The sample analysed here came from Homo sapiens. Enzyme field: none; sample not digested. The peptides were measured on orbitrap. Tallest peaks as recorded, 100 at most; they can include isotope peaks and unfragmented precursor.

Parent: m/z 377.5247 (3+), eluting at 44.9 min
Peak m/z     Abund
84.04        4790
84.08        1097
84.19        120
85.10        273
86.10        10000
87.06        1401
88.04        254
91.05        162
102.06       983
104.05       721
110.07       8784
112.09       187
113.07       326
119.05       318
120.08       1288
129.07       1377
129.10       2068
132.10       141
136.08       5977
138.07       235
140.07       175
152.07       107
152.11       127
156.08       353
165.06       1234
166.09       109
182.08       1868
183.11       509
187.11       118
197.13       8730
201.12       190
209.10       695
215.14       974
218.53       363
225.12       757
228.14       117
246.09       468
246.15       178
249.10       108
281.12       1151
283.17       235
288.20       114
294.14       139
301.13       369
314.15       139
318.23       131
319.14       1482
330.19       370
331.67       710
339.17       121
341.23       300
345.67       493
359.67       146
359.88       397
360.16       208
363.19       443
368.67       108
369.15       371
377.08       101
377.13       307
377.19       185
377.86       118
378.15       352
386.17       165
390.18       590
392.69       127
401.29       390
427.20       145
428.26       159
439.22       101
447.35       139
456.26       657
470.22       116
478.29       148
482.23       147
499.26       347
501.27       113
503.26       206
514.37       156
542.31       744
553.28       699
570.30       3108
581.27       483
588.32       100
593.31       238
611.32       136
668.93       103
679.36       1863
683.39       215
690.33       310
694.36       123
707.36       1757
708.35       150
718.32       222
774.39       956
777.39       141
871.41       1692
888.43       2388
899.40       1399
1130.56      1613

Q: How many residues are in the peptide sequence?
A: It contains 9 residues.

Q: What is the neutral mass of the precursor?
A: With 1.00728 as the proton mass, (m/z − 1.00728) × 3 = 1129.552 Da.

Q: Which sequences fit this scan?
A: ELNDRLAHY (very strong, 99%)

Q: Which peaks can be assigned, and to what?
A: 86.10 = L/I immonium, 110.07 = H immonium, 136.08 = Y immonium, 84.04 = E-H2O immonium, 888.43 = y7, 182.08 = y1, 871.41 = y7-NH3, 1130.56 = prec, 319.14 = y2, 87.06 = N immonium, 102.06 = a1, 215.14 = a2, 774.39 = y6, 225.12 = b2-H2O, 209.10 = internal AH, 456.26 = internal DRLA, 390.18 = y3, 330.19 = y5^2+, 301.13 = y2-H2O, 499.26 = internal LNDR, 341.23 = internal RLA, 88.04 = D immonium, 503.26 = y4, 112.09 = R-NH3 immonium, 478.29 = internal RLAH, 339.17 = b3-H2O, 228.14 = internal LN, 501.27 = y8^2+